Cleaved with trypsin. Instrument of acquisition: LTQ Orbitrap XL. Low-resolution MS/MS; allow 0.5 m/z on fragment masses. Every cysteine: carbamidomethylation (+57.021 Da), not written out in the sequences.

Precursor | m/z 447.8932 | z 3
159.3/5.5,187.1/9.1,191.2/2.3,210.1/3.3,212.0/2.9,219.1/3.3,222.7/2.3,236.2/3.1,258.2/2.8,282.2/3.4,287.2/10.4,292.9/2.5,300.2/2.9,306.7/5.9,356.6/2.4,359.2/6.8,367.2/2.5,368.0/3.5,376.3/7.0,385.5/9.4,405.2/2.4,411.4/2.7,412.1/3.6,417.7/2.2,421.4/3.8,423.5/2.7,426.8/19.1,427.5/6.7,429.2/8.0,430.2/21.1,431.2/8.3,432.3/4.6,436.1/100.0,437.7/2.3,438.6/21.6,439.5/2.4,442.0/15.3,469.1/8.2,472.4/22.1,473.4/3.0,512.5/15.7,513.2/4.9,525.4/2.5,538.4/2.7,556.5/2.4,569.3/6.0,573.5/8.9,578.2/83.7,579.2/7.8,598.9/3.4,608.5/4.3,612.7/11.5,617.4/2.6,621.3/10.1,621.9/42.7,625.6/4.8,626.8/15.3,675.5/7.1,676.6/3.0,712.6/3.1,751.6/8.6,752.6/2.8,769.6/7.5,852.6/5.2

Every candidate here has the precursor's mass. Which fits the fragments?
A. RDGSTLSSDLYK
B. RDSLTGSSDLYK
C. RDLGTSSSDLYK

Best fit: B
Matched b and y ions per candidate: 7 for A, 14 for B and 9 for C.

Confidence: near certain
Fragment assignments: y3 423.5, y4 538.4, y5 625.6, y7 769.6, y7++ 385.5, y8++ 436.1, b4 472.4, b5 573.5, b5++ 287.2, y8-H2O++ 426.8, precursor-H2O+++ 442.0, b4 isotope 473.4